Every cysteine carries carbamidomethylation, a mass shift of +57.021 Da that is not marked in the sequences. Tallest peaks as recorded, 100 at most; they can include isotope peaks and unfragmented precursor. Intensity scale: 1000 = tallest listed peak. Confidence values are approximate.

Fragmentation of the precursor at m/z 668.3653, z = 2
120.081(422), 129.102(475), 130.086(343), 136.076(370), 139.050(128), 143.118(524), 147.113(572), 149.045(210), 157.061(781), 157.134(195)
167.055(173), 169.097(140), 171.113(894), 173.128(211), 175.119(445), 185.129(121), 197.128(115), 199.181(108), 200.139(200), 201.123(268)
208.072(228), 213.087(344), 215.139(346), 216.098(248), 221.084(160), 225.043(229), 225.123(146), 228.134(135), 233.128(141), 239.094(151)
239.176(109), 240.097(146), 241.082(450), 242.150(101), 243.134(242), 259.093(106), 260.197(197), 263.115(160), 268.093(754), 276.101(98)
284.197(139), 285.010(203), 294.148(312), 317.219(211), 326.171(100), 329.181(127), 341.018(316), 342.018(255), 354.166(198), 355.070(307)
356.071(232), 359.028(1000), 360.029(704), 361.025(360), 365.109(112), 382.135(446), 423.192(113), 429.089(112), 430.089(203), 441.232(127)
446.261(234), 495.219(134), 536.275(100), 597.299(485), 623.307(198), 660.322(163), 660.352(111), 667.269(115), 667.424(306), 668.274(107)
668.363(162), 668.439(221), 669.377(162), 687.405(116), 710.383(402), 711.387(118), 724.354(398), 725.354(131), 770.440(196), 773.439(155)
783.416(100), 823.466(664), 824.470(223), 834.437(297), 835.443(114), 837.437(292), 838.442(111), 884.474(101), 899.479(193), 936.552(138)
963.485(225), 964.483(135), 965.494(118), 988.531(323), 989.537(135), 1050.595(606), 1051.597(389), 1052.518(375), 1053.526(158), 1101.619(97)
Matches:
  VALSQLTSLEM[+15.9949]K: very strong
Chemical formula: C57H102N14O20S
Calculated mass: 1334.7116 Da
Precursor mass error: +3.4 ppm
Cleavages seen: 9 of 11
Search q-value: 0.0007
From protein: Protein O-mannose kinase (POMK, Q9H5K3)
Species: Homo sapiens
Precursor neutral mass: 1334.716 Da
Assigned peaks: 129.102 y1-18, 130.086 y1-17, 143.118 a2, 147.113 y1, 171.113 b2, 284.197 b3, 294.148 y2, 329.181 int(LSQ), 354.166 y6-17(2+), 423.192 y3, 536.275 y4, 623.307 y5, 660.352 y6-64, 668.363 precursor(2+), 724.354 y6, 725.354 y6 iso1, 773.439 y7-64, 837.437 y7, 838.442 y7 iso1, 988.531 y9-64, 989.537 y9-64 iso1, 1101.619 y10-64

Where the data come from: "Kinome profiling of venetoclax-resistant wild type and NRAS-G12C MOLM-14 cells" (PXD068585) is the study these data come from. The biological source of the sample is Homo sapiens. Sample conditions: strain: MOLM-14; material: cells; genotype: NRAS G12C; extract: multiplexed kinase inhibitor bead enrichment. Digestion enzyme: trypsin. Spectra were recorded on Q Exactive HF using HCD fragmentation.